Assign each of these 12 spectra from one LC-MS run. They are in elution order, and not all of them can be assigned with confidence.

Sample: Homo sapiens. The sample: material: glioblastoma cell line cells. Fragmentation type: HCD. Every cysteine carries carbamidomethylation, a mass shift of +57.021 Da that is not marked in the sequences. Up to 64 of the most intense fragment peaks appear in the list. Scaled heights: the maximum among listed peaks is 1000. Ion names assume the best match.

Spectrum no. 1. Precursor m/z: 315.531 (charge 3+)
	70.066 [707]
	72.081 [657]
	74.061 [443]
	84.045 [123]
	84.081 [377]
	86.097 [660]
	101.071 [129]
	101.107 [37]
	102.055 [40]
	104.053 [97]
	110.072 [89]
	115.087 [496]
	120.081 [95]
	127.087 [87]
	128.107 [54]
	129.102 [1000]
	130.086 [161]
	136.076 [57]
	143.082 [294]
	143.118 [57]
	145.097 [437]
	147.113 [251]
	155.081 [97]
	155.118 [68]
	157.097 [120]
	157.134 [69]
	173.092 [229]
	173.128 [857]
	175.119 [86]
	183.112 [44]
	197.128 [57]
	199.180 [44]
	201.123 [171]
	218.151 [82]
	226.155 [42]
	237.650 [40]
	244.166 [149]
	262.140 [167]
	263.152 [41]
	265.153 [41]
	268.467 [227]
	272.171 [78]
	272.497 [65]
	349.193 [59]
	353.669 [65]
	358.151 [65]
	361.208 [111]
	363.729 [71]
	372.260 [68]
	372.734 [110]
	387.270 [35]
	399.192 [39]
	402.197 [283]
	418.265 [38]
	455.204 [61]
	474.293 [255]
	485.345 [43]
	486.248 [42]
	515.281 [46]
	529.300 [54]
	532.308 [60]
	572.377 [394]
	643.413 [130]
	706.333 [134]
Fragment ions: 147.113 y1; 74.061 y1^2; 244.166 y2; 372.260 y3; 485.345 y4; 572.377 y5; 643.413 y6; 372.734 y7^2; 201.123 b2; 129.102 y1-H2O; 130.086 y1-NH3; 226.155 y2-H2O; 363.729 y7-H2O^2; 183.112 b2-H2O; 173.128 a2; 145.097 int TA-CO; 155.081 int TA-H2O; 173.092 int TA; 70.066 immonium P; 72.081 immonium V; 84.081 immonium K-NH3; 86.097 immonium L/I; 101.107 immonium K
Ranking:
1. TVTASIKPK - 99%
Source protein: Prolyl 3-hydroxylase 2 (P3H2, Q8IVL5); Location: 629-637; Residues the ladder does not order: T1-V2

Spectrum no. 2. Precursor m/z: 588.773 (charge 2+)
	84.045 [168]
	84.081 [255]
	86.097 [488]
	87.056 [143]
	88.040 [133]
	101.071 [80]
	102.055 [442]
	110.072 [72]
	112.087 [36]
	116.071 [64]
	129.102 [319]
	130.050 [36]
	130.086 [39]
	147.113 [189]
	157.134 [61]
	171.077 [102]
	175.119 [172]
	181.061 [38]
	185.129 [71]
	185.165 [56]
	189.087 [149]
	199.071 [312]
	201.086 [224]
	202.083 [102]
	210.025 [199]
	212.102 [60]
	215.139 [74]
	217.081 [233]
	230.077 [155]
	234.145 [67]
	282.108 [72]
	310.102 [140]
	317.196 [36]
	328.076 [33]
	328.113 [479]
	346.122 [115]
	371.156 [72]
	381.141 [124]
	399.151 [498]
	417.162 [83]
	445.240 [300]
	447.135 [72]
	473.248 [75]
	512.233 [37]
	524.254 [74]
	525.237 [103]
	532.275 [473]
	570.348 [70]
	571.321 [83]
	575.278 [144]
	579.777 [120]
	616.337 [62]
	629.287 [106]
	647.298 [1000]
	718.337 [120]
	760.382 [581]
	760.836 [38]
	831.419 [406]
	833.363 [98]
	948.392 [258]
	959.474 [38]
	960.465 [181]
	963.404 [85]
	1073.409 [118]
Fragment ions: 147.113 y1; 234.145 y2; 445.240 y4; 532.275 y5; 647.298 y6; 760.382 y7; 831.419 y8; 960.465 y9; 524.254 y10^2; 217.081 b2; 346.122 b3; 417.162 b4; 129.102 y1-H2O; 130.086 y1-NH3; 629.287 y6-H2O; 199.071 b2-H2O; 328.113 b3-H2O; 399.151 b4-H2O; 512.233 b5-H2O; 102.055 a1; 189.087 a2; 157.134 int AL-CO; 185.129 int AL; 201.086 int EA; 202.083 int NS; 212.102 int PN; 84.045 immonium E-H2O; 84.081 immonium K-NH3; 86.097 immonium L/I; 87.056 immonium N; 88.040 immonium D
Ranking:
1. ESEALDSPNSK - 99%
Source protein: Ataxin-1-like (ATXN1L, P0C7T5); Location: 283-293; Residues the ladder does not order: P8-N9

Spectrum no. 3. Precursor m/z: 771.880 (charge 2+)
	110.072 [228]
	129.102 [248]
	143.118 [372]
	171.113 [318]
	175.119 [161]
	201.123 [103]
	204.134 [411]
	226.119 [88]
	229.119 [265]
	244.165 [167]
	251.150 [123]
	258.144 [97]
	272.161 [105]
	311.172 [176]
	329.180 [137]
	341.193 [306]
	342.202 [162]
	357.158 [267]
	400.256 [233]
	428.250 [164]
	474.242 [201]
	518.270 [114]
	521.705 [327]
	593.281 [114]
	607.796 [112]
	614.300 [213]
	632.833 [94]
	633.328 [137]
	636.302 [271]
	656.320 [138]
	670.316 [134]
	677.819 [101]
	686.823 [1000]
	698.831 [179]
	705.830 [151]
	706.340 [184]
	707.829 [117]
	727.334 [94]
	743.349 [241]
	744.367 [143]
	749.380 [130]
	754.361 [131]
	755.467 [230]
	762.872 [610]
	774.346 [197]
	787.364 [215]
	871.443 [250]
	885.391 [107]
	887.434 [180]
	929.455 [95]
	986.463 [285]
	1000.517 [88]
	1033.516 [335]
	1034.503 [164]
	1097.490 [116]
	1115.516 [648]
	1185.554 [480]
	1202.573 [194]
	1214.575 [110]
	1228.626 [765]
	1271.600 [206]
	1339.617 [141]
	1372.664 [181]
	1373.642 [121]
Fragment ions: 204.134 y2; 341.193 y3; 614.300 y5; 743.349 y6; 871.443 y7; 986.463 y8; 1115.516 y9; 1214.575 y10; 607.796 y10^2; 1271.600 y11; 636.302 y11^2; 1372.664 y12; 686.823 y12^2; 171.113 b2; 272.161 b3; 329.180 b4; 428.250 b5; 929.455 b9; 1202.573 b11; 1339.617 b12; 670.316 b12^2; 698.831 b13^2; 129.102 y1-H2O; 1097.490 y9-H2O; 677.819 y12-H2O^2; 311.172 b4-H2O; 1185.554 b11-NH3; 593.281 b11-NH3^2; 143.118 a2; 244.165 a3; 400.256 a5; 762.872 precursor-H2O^2; 201.123 int VE-CO; 229.119 int VE; 258.144 int KE; 110.072 immonium H
Ranking:
1. GITGVEDKESWHGK - 99%
Source protein: Transketolase (TKT, P29401); Location: 247-260; Residues the ladder does not order: G1-I2, S10-W11

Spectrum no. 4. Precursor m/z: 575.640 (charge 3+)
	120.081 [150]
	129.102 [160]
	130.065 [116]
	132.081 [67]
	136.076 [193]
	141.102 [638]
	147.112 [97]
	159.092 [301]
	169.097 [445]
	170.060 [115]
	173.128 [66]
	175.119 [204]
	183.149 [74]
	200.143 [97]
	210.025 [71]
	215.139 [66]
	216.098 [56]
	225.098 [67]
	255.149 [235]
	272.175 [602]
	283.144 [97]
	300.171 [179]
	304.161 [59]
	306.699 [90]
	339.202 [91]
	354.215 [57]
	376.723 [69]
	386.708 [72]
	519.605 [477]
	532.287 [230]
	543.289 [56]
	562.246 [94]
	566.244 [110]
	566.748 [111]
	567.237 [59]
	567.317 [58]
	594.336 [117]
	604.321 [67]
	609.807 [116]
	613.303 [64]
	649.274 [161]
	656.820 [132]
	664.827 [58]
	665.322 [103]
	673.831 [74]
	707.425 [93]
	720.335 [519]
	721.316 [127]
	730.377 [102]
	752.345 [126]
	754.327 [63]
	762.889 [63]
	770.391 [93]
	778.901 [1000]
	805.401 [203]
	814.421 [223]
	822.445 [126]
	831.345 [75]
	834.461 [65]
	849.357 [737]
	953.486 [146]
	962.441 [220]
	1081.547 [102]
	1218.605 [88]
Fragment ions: 175.119 y1; 594.336 y4; 707.425 y5; 354.215 y5^2; 822.445 y6; 953.486 y7; 1081.547 y8; 1218.605 y9; 609.807 y9^2; 673.831 y10^2; 730.377 y11^2; 778.901 y12^2; 519.605 y12^3; 814.421 y13^2; 169.097 b2; 386.708 b7^2; 664.827 y10-H2O^2; 665.322 y10-NH3^2; 770.391 y12-NH3^2; 141.102 a2; 339.202 int PLQ; 604.321 int PLQHQ; 136.076 immonium Y
Ranking:
1. PAPLQHQMDIYQKR - 90%
Source protein: Transketolase (TKT, P29401); Location: 192-205; Residues the ladder does not order: Y11-K13

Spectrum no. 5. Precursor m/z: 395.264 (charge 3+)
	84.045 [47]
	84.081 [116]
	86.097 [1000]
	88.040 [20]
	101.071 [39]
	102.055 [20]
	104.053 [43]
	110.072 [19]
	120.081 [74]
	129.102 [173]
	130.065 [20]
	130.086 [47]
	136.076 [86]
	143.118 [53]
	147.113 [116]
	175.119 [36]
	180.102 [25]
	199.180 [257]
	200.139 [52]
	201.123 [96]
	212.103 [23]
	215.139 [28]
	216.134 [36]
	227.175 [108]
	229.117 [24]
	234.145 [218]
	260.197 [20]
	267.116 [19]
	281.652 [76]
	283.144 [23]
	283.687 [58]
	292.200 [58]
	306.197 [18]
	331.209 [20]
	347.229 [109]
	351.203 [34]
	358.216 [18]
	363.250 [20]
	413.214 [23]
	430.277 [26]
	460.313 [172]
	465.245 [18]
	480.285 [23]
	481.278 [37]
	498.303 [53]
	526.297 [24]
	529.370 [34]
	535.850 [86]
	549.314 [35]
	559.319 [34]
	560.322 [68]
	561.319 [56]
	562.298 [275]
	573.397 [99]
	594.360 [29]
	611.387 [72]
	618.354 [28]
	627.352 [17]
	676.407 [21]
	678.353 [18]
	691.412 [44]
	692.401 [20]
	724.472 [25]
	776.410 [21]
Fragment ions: 147.113 y1; 234.145 y2; 347.229 y3; 460.313 y4; 573.397 y5; 535.850 y9^2; 498.303 b4; 611.387 b5; 306.197 b5^2; 724.472 b6; 129.102 y1-H2O; 130.086 y1-NH3; 216.134 y2-H2O; 481.278 b4-NH3; 594.360 b5-NH3; 199.180 int LL-CO; 201.123 int IS; 227.175 int LL; 84.045 immonium Q-NH3; 84.081 immonium K-NH3; 86.097 immonium L/I; 101.071 immonium Q
Ranking:
1. IKQQLLLISK - 99%
Source protein: Conserved oligomeric Golgi complex subunit 7 (COG7, P83436); Location: 590-599; Residues the ladder does not order: K2-Q4

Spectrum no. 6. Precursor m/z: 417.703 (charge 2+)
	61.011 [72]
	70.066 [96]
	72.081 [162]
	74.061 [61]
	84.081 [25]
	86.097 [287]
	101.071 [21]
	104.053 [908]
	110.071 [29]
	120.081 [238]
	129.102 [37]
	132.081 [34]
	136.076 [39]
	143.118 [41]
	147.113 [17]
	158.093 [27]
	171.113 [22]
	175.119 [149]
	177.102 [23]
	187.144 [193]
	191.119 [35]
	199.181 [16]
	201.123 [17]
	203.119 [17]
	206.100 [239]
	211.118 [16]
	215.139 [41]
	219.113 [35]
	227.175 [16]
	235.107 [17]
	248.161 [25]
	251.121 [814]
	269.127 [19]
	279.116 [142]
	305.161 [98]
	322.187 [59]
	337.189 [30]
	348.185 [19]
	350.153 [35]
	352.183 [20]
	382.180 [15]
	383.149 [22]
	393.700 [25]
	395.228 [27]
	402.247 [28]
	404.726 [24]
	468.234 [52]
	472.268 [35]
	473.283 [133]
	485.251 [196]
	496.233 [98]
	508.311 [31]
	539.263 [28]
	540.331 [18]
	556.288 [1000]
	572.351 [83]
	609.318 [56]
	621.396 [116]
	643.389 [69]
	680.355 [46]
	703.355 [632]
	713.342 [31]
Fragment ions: 175.119 y1; 322.187 y2; 485.251 y3; 556.288 y4; 703.355 y5; 352.183 y5^2; 279.116 b2; 350.153 b3; 158.093 y1-NH3; 305.161 y2-NH3; 539.263 y4-NH3; 251.121 a2; 191.119 int FA-CO; 219.113 int FA; 235.107 int AY; 104.053 immonium M; 120.081 immonium F; 136.076 immonium Y
Ranking:
1. MFAYFR - 98%
Residues the ladder does not order: none

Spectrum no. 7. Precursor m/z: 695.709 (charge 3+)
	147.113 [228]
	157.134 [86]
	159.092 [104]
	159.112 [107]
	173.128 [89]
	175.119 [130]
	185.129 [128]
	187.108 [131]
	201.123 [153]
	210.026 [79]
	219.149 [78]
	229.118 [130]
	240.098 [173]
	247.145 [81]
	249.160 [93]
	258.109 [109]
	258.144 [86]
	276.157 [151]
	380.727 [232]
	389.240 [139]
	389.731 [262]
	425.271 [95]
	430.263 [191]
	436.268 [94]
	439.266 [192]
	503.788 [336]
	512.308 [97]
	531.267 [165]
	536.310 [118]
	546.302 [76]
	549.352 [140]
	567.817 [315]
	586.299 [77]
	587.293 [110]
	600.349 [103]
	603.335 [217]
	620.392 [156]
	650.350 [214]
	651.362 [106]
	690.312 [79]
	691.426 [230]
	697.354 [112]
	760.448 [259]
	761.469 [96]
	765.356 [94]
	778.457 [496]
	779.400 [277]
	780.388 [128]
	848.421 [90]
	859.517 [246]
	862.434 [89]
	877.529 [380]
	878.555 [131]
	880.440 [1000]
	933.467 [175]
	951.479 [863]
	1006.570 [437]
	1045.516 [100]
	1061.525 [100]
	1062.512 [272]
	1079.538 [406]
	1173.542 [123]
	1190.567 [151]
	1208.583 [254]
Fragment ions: 147.113 y1; 276.157 y2; 389.240 y3; 536.310 y4; 650.350 y5; 779.400 y6; 880.440 y7; 951.479 y8; 1079.538 y9; 1208.583 y10; 436.268 b4; 549.352 b5; 620.392 b6; 691.426 b7; 778.457 b8; 389.731 b8^2; 877.529 b9; 439.266 b9^2; 1006.570 b10; 503.788 b10^2; 567.817 b11^2; 603.335 b12^2; 258.144 y2-H2O; 862.434 y7-H2O; 933.467 y8-H2O; 1061.525 y9-H2O; 1062.512 y9-NH3; 531.267 y9-H2O^2; 1190.567 y10-H2O; 760.448 b8-H2O; 380.727 b8-H2O^2; 859.517 b9-H2O; 430.263 b9-H2O^2; 157.134 int LA-CO; 159.112 int SV-CO; 185.129 int LA; 187.108 int SV; 201.123 int VE-CO; 229.118 int VE; 240.098 int EQ-H2O; 258.109 int EQ
Ranking:
1. KAHVLAASVEQATENFLEK - 85%
Residues the ladder does not order: K1-V4

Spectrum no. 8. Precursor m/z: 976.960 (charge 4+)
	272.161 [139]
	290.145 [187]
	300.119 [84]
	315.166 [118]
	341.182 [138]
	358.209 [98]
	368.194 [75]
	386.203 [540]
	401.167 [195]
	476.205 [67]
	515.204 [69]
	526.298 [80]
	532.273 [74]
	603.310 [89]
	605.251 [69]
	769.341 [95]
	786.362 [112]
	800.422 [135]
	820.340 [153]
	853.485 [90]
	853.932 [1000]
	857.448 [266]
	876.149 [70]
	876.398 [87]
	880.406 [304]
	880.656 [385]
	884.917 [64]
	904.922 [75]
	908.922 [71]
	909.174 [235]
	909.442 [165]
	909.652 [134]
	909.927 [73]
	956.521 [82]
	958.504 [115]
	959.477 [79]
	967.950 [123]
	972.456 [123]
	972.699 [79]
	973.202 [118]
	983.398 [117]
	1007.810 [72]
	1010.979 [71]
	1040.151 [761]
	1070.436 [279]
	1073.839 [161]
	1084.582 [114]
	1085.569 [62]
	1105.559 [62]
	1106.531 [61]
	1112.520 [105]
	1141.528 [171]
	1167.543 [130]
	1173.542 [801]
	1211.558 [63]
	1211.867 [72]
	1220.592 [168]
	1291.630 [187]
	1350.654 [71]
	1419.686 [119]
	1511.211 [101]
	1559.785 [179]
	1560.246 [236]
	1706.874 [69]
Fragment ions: 290.145 y2; 476.205 y4; 605.251 y5; 820.340 y7; 983.398 y8; 1070.436 y9; 884.917 y15^2; 880.406 y22^3; 1511.211 y26^2; 1007.810 y26^3; 1040.151 y27^3; 1073.839 y28^3; 1173.542 y31^3; 1211.558 y32^3; 908.922 y32^4; 272.161 b3; 386.203 b4; 786.362 b8; 1010.979 b19^2; 876.398 y15-NH3^2; 368.194 b4-H2O; 769.341 b8-NH3; 358.209 a4; 972.456 precursor-NH3^4; 300.119 int PSD; 315.166 int SLN; 401.167 int PSDT; 909.174 y32^4 13C; 972.699 precursor-NH3^4 13C
Ranking:
1. ASLNPSDTPPSVVNEDFLHDLKETNISYSQEADDR as its M+1 isotope - 55%
2. ASLNPSDTPPSVVNEDFLHDLKETN(deam)ISYSQEADDR - 15%
3. ASLNPSDTPPSVVN(deam)EDFLHDLKETNISYSQEADDR - 15%
Source protein: Alkyldihydroxyacetonephosphate synthase, peroxisomal (AGPS, O00116); Location: 148-182

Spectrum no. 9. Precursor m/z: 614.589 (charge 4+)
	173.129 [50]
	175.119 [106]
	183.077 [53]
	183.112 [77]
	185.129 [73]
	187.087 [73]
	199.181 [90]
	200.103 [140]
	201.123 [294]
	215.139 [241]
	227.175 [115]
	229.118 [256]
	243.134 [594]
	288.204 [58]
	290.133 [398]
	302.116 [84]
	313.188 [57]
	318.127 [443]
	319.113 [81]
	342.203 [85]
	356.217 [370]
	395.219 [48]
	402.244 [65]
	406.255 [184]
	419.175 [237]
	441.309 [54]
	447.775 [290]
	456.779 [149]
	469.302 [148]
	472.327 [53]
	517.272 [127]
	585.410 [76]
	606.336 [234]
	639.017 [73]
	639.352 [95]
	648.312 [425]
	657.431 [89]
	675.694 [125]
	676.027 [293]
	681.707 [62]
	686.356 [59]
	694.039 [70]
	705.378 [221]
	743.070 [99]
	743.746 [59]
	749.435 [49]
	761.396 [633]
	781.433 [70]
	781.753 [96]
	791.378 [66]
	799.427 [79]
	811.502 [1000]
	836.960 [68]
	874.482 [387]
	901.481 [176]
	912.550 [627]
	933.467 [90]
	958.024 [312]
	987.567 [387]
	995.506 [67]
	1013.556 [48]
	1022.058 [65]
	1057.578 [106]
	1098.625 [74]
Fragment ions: 836.960 y14^2; 901.481 y15^2; 958.024 y16^2; 639.017 y16^3; 1022.058 y17^2; 681.707 y17^3; 1057.578 y18^2; 705.378 y18^3; 743.070 y19^3; 781.433 y20^3; 229.118 b2; 342.203 b3; 1013.556 y17-NH3^2; 933.467 b16-NH3^2; 201.123 a2; 639.352 y16^3 13C
Ranking:
1. LDIAQLEENLKEKNDEILSLK - 90%
Source protein: Hyaluronan mediated motility receptor (HMMR, O75330); Location: 252-272; Residues the ladder does not order: E8-K21

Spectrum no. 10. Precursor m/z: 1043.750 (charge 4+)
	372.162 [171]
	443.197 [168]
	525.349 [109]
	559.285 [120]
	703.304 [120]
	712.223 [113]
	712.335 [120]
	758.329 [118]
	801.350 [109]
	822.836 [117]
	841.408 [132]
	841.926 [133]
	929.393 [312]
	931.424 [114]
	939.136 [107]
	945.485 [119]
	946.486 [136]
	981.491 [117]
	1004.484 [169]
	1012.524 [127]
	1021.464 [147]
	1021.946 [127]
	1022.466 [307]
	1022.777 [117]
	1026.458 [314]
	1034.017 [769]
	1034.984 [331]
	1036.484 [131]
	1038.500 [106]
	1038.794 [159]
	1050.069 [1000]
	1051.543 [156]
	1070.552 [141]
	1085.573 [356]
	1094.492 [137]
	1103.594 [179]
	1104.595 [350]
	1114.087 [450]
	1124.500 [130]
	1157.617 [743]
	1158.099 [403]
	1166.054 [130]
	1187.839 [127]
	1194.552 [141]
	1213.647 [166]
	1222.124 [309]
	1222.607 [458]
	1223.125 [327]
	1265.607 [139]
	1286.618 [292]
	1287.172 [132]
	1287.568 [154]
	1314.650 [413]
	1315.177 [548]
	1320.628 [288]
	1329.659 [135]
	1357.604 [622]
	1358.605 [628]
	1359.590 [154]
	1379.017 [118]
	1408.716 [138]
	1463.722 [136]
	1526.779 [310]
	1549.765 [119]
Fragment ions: 525.349 y4; 1050.069 y18^2; 1085.573 y19^2; 1114.087 y20^2; 1157.617 y21^2; 1222.124 y22^2; 1314.650 y24^2; 1357.604 b12; 929.393 b16^2; 372.162 int WGQ; 1358.605 b12 13C
Ranking:
1. VNPSQTHNNMYAWGQESGAPILTDDVSLQVFMDHLKK as its M+1 isotope - 30%
2. VNPSQTHNNMYAWGQ(deam)ESGAPILTDDVSLQVFMDHLKK - 15%
A deamidated peptide is hard to tell from a heavier isotope of the unmodified one.

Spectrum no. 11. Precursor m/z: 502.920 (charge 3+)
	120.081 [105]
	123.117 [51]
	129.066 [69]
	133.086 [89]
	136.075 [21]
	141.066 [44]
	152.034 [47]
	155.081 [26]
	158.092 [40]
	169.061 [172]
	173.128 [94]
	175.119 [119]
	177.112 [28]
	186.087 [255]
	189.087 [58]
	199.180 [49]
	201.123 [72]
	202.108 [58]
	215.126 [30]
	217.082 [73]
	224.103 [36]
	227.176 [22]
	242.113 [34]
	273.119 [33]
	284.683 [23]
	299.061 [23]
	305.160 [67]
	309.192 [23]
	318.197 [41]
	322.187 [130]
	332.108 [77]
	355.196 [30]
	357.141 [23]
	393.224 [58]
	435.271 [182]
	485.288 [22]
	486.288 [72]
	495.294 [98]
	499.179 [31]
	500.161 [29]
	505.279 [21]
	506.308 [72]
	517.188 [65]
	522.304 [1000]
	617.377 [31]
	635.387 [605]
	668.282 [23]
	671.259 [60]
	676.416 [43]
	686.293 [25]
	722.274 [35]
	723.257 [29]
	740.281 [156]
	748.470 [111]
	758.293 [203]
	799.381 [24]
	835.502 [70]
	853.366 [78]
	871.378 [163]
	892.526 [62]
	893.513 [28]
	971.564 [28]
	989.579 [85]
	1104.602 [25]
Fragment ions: 175.119 y1; 322.187 y2; 435.271 y3; 522.304 y4; 635.387 y5; 318.197 y5^2; 748.470 y6; 835.502 y7; 892.526 y8; 989.579 y9; 495.294 y9^2; 1104.602 y10; 186.087 b2; 273.119 b3; 517.188 b5; 671.259 b7; 758.293 b8; 871.378 b9; 305.160 y2-NH3; 505.279 y4-NH3; 617.377 y5-H2O; 309.192 y5-H2O^2; 971.564 y9-H2O; 486.288 y9-H2O^2; 169.061 b2-NH3; 499.179 b5-H2O; 500.161 b5-NH3; 740.281 b8-H2O; 853.366 b9-H2O; 158.092 a2; 155.081 int PG; 173.128 int SL-CO; 189.087 int SE-CO; 199.180 int LL-CO; 201.123 int SL; 217.082 int SE; 224.103 int PGS-H2O; 227.176 int LL; 242.113 int PGS; 332.108 int SED; 355.196 int PGSL; 357.141 int DPGS; 120.081 immonium F
Ranking:
1. GQSEDPGSLLSLFR as its M+1 isotope - 90%
Source protein: Amino acid transporter heavy chain SLC3A2 (SLC3A2, P08195); Location: 511-524; Residues the ladder does not order: G1-Q2

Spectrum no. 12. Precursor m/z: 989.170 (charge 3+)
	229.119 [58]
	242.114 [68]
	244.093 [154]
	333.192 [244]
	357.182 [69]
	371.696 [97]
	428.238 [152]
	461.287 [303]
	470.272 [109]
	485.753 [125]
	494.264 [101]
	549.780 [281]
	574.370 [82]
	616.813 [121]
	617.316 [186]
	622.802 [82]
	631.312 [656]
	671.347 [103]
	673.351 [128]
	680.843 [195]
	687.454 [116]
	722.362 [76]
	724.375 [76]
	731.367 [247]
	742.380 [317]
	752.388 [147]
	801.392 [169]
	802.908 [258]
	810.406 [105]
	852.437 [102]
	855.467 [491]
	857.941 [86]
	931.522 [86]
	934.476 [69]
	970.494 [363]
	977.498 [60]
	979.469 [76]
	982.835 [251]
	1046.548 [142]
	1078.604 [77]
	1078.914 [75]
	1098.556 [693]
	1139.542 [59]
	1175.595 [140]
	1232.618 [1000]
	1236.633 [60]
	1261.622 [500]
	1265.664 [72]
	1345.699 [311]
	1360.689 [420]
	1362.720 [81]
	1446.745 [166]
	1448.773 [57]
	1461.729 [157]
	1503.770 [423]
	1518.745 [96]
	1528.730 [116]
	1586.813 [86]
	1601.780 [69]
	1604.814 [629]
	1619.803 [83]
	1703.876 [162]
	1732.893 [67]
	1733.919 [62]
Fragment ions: 333.192 y2; 461.287 y3; 574.370 y4; 687.454 y5; 931.522 y7; 1046.548 y8; 1175.595 y9; 1232.618 y10; 616.813 y10^2; 1345.699 y11; 673.351 y11^2; 1446.745 y12; 1503.770 y13; 752.388 y13^2; 1604.814 y14; 802.908 y14^2; 1703.876 y15; 852.437 y15^2; 470.272 b4; 671.347 b6; 742.380 b7; 371.696 b7^2; 855.467 b8; 428.238 b8^2; 970.494 b9; 485.753 b9^2; 1098.556 b10; 549.780 b10^2; 1261.622 b11; 631.312 b11^2; 1360.689 b12; 680.843 b12^2; 1461.729 b13; 731.367 b13^2; 1518.745 b14; 1619.803 b15; 810.406 b15^2; 1732.893 b16; 1586.813 y14-H2O; 724.375 b7-H2O; 622.802 b11-NH3^2; 722.362 b13-H2O^2; 1601.780 b15-H2O; 801.392 b15-H2O^2; 857.941 b16-H2O^2; 982.835 precursor-H2O^3; 229.119 int ID; 244.093 int DQ; 617.316 y10^2 13C
Ranking:
1. RAEISNAIDQYVTGTIGEDEDLIKWK as its M+1 isotope - 90%
Source protein: Bifunctional purine biosynthesis protein ATIC (ATIC, P31939); Location: 484-509; Residues the ladder does not order: R1-I4, S5-N6, E20-D21, W25-K26